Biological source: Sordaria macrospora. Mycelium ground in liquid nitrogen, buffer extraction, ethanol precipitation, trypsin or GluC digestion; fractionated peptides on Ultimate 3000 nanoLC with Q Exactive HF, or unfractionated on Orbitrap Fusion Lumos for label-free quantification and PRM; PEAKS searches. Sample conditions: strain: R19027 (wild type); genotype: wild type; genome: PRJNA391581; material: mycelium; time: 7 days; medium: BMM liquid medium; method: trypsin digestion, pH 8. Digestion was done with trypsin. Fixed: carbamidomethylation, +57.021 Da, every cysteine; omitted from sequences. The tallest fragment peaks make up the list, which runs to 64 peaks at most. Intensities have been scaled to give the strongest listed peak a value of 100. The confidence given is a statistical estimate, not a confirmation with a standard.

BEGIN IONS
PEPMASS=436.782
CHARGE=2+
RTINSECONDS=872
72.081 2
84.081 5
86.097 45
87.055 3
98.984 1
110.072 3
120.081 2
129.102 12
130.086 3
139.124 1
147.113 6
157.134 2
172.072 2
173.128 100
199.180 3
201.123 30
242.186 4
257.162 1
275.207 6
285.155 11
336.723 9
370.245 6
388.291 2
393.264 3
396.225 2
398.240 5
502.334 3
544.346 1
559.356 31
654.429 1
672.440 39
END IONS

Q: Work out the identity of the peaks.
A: 147.113: y_1, 275.207: y_2, 388.291: y_3, 502.334: y_4, 559.356: y_5, 672.440: y_6, 336.723: y_6++, 393.264: y_7++, 201.123: b_2, 129.102: y_1-H2O, 130.086: y_1-NH3, 173.128: a_2, 172.072: GN internal, 242.186: LK internal, 285.155: IGN internal, 398.240: LIGN internal, 84.081: imm(K-NH3), 86.097: imm(L/I), 87.055: imm(N)

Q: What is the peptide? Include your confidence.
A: SLIGNLKK (almost certain, 99%)

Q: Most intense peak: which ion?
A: m/z 173.128 is identified as a_2, representing the first 2 residues (SL), charge 1+, minus CO.

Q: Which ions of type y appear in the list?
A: y1, y2, y3, y4, y5, y6 and y7.

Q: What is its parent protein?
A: Dynein heavy chain, cytoplasmic (SMACR_00761, A0A8S9A2I0), residues 4341 to 4348.

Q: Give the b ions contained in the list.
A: b2.